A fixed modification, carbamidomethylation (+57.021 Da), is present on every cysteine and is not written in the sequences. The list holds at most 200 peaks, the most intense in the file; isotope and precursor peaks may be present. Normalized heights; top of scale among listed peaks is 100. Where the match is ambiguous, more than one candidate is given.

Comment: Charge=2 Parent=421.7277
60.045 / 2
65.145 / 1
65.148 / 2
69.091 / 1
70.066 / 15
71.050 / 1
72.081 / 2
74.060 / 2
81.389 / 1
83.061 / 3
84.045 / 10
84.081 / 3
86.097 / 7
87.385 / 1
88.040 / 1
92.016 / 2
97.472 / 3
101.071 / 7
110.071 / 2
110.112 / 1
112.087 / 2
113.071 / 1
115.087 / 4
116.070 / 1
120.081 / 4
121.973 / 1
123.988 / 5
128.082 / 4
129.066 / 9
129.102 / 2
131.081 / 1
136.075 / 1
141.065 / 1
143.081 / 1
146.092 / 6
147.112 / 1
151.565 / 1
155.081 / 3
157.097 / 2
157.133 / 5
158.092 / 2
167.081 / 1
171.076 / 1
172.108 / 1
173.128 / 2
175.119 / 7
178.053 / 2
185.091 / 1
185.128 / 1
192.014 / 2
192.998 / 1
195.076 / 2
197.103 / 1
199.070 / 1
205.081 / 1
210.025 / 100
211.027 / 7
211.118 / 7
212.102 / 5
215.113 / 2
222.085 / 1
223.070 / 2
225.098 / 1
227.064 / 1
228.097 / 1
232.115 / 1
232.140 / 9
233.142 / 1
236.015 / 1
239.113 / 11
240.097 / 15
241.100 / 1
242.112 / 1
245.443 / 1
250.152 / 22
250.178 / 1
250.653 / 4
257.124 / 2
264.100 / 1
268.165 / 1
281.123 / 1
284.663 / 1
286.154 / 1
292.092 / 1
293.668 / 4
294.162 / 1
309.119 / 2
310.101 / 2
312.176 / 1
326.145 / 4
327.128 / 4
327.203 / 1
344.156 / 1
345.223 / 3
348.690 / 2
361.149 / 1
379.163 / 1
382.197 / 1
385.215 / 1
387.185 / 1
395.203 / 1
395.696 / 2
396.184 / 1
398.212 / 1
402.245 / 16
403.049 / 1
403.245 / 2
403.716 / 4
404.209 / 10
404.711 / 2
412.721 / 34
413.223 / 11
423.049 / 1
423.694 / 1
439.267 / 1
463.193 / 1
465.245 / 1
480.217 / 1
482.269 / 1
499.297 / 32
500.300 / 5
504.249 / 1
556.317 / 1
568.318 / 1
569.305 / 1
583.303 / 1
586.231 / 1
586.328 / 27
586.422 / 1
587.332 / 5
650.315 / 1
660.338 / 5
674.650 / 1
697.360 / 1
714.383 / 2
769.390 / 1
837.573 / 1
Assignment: QQSPGLGR, 0.99
Modified residues: none
Elemental formula: C34H59N13O12
Theoretical neutral mass: 841.4406 Da
Bond coverage: 7 of 7
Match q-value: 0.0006
Source protein: Electrogenic aspartate/glutamate antiporter SLC25A12, mitochondrial (Slc25a12, Q8BH59)
Position in protein: 310-317
Order not fixed by the main ion series: none
Ion assignments:
60.045 immonium S
70.066 immonium P
84.045 immonium Q-NH3
86.097 immonium L/I
101.071 a1
112.087 immonium R-NH3
155.081 int. PG
157.097 int. SP-CO
158.092 y1-NH3
167.081 int. SP-H2O
175.119 y1
185.091 int. SP
215.113 y2-NH3
232.140 y2
233.142 y2 iso1
239.113 b2-H2O
240.097 b2-NH3
241.100 b2-NH3 iso1
242.112 int. SPG
250.152 y5++
250.653 y5++ iso1
257.124 b2
268.165 int. PGL
284.663 y6-H2O++
293.668 y6++
326.145 b3-H2O
327.128 b3-NH3
344.156 b3
345.223 y3
348.690 y7-H2O++
385.215 y4-NH3
402.245 y4
403.245 y4 iso1
412.721 prec-H2O++
413.223 prec-H2O++ iso1
480.217 b5-H2O
482.269 y5-NH3
499.297 y5
500.300 y5 iso1
568.318 y6-H2O
569.305 y6-NH3
586.328 y6
587.332 y6 iso1
697.360 y7-NH3
714.383 y7

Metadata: The sample material stems from Mus musculus. Experimental condition: genotype: wild type. The proteins were cleaved with trypsin. Fragmentation was carried out by HCD, with Q Exactive Plus as the instrument.